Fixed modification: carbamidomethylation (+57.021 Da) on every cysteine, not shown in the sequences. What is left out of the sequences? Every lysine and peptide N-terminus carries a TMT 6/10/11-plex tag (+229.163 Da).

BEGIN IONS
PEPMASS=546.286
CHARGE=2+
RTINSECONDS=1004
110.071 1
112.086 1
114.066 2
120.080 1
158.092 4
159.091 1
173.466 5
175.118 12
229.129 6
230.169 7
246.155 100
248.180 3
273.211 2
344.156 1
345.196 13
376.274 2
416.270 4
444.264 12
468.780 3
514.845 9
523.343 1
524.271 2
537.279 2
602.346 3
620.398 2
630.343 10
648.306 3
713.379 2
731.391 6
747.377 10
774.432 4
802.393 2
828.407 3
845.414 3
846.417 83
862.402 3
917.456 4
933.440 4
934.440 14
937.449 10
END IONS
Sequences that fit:
1) DVWTDAR (99%)
Mods: only the fixed ones
Chemical formula: C45[13C]4H75N12[15N]O15
Theoretical neutral mass: 1090.5610 Da
Matched intensity: 80%
Backbone bonds with an ion: 6 of 6
Organism: Chaetomium thermophilum
Order taken from the database: none
Explained peaks: y1 175.118 | y2 246.155 | y5 648.306 | y6 747.377 | b1 345.196 | b2 444.264 | b3 630.343 | b4 731.391 | b5 846.417 | b6 917.456 | y1-NH3 158.092 | y2-NH3 229.129 | y3-NH3 344.156 | b4-H2O 713.379 | b5-H2O 828.407 | a2 416.270 | a3 602.346 | prec-H2O(2+) 537.279 | R-NH3 immonium 112.086 | W immonium 159.091 | intact tag 230.169

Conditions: The sample material stems from Thermochaetoides thermophila. Conditions of this sample: strain: CGMCC 3.17990; material: mycelium; medium: CCM medium; time: 3 days growth; temperature: 30, 50 and 55 °C mixed in one TMT set; fraction: 8. The proteins had been digested by trypsin. The peptide ions were fragmented by HCD; the mass spectrometer was Q Exactive Plus.